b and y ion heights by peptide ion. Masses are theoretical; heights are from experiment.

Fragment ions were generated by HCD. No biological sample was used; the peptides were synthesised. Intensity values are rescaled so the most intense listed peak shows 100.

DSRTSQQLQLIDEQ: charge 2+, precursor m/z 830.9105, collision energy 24
147.076(93%) = y1;
276.119(29%) = y2;
359.167(8%) = b3;
391.146(94%) = y3;
402.186(2%) = b7²⁺;
458.728(7%) = b8²⁺;
460.215(4%) = b4;
504.230(45%) = y4;
522.757(41%) = b9²⁺;
547.247(6%) = b5;
579.299(83%) = b10²⁺;
617.314(43%) = y5;
635.841(26%) = b11²⁺;
675.306(18%) = b6;
693.355(15%) = b12²⁺;
745.373(27%) = y6;
757.876(21%) = b13²⁺;
803.364(26%) = b7;
858.457(9%) = y7;
916.448(57%) = b8;
986.515(6%) = y8;
1044.507(77%) = b9;
1114.574(2%) = y9;
1157.591(70%) = b10;
1201.606(1%) = y10;
1270.675(100%) = b11;
1302.654(1%) = y11;
1385.702(23%) = b12;
1514.745(11%) = b13

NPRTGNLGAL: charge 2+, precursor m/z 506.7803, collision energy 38
132.102(64%) = y1;
203.139(25%) = y2;
212.103(2%) = b2;
260.160(3%) = y3;
263.640(4%) = b5²⁺;
320.662(12%) = b6²⁺;
368.204(9%) = b3;
373.245(1%) = y4;
377.204(5%) = b7²⁺;
405.714(3%) = b8²⁺;
469.252(2%) = b4;
526.273(18%) = b5;
544.309(2%) = y6;
640.316(100%) = b6;
753.400(9%) = b7;
801.458(2%) = y8;
810.422(69%) = b8;
881.459(18%) = b9;
898.510(2%) = y9

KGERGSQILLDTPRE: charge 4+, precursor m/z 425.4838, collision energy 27
148.060(14%) = y1;
251.635(2%) = y4²⁺;
304.162(2%) = y2;
372.193(33%) = b7²⁺;
401.214(32%) = y3;
428.735(100%) = b8²⁺;
485.277(58%) = b9²⁺;
502.262(22%) = y4;
524.278(3%) = y14³⁺;
541.819(6%) = b10²⁺;
599.333(9%) = b11²⁺;
617.289(42%) = y5;
730.373(22%) = y6;
743.379(6%) = b7;
856.464(6%) = b8;
969.548(2%) = b9

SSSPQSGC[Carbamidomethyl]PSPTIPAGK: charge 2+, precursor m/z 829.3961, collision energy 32
147.113(3%) = y1;
175.071(2%) = b2;
204.134(12%) = y2;
275.171(6%) = y3;
372.224(100%) = y4;
485.308(5%) = y5;
487.215(2%) = b5;
683.409(9%) = y7;
698.848(16%) = y14²⁺;
742.364(2%) = y15²⁺;
791.299(4%) = b8;
867.493(24%) = y9;
1027.524(5%) = y10;
1084.546(8%) = y11;
1171.578(11%) = y12;
1286.568(3%) = b13;
1396.689(2%) = y14

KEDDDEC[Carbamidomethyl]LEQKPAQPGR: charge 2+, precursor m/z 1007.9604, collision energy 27
175.119(5%) = y1;
329.193(58%) = y3;
373.172(8%) = b3;
457.252(9%) = y4;
488.199(14%) = b4;
528.289(5%) = y5;
603.226(23%) = b5;
625.342(100%) = y6;
732.268(8%) = b6;
753.437(23%) = y7;
764.365(9%) = y13²⁺;
821.878(23%) = y14²⁺;
879.392(45%) = y15²⁺;
881.495(26%) = y8;
943.913(25%) = y16²⁺;
1005.383(9%) = b8;
1010.538(21%) = y9;
1123.622(10%) = y10;
1134.426(28%) = b9;
1262.484(18%) = b10;
1283.652(14%) = y11;
1390.579(59%) = b11;
1412.695(23%) = y12;
1527.722(20%) = y13;
1642.749(5%) = y14;
1686.728(32%) = b14;
1757.776(4%) = y15

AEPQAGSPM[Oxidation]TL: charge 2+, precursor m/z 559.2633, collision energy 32
132.102(26%) = y1;
201.087(37%) = b2;
233.150(68%) = y2;
380.185(11%) = y3;
426.198(5%) = b4;
477.238(100%) = y4;
497.235(19%) = b5;
554.257(5%) = b6;
564.270(16%) = y5;
621.291(13%) = y6;
641.289(18%) = b7;
692.328(8%) = y7;
885.377(10%) = b9;
917.440(15%) = y9

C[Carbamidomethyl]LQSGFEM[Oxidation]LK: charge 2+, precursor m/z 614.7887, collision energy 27
147.113(7%) = y1;
260.197(6%) = y2;
274.122(70%) = b2;
370.686(1%) = y6²⁺;
402.181(36%) = b3;
407.232(11%) = y3;
414.202(1%) = y7²⁺;
478.231(5%) = y8²⁺;
489.213(7%) = b4;
534.773(3%) = y9²⁺;
536.275(13%) = y4;
546.234(1%) = b5;
683.343(10%) = y5;
693.302(1%) = b6;
740.365(40%) = y6;
822.345(2%) = b7;
827.397(100%) = y7;
955.455(81%) = y8;
969.380(1%) = b8;
1068.539(6%) = y9;
1082.464(2%) = b9

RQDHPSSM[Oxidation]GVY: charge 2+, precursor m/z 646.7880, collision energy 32
182.081(8%) = y1;
281.150(3%) = y2;
285.167(2%) = b2;
317.656(1%) = b5²⁺;
338.171(2%) = y3;
361.172(8%) = b6²⁺;
400.194(33%) = b3;
404.688(10%) = b7²⁺;
478.206(24%) = b8²⁺;
485.206(1%) = y4;
506.717(100%) = b9²⁺;
537.253(86%) = b4;
556.251(30%) = b10²⁺;
572.238(1%) = y5;
634.306(4%) = b5;
659.271(1%) = y6;
721.338(7%) = b6;
756.323(12%) = y7;
808.370(5%) = b7;
893.382(1%) = y8;
955.405(3%) = b8;
1012.427(6%) = b9;
1111.495(2%) = b10

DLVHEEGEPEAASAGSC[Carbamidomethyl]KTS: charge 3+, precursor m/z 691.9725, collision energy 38
106.050(10%) = y1;
207.098(8%) = y2;
229.118(11%) = b2;
328.187(2%) = b3;
335.193(16%) = y3;
455.201(5%) = b8²⁺;
465.246(26%) = b4;
495.223(13%) = y4;
503.727(14%) = b9²⁺;
568.249(9%) = b10²⁺;
594.288(24%) = b5;
603.767(5%) = b11²⁺;
639.277(26%) = y6;
639.286(26%) = b12²⁺;
710.314(12%) = y7;
723.331(22%) = b6;
780.352(19%) = b7;
797.346(16%) = y8;
868.383(8%) = y9;
909.395(100%) = b8;
939.420(4%) = y10;
1006.448(2%) = b9;
1068.463(2%) = y11;
1135.490(14%) = b10;
1206.527(4%) = b11

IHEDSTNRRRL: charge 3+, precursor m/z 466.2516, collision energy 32
251.150(53%) = b2;
451.768(28%) = y7²⁺;
509.281(26%) = y8²⁺;
573.802(100%) = y9²⁺;
633.327(10%) = b10²⁺;
642.332(45%) = y10²⁺

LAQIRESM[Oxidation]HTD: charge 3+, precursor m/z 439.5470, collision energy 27
134.045(4%) = y1;
185.128(16%) = b2;
235.092(10%) = y2;
313.187(2%) = b3;
372.151(5%) = y3;
446.185(2%) = y7²⁺;
502.727(13%) = y8²⁺;
566.756(54%) = y9²⁺;
602.275(100%) = y10²⁺;
606.219(1%) = y5;
735.261(1%) = y6;
945.482(1%) = b8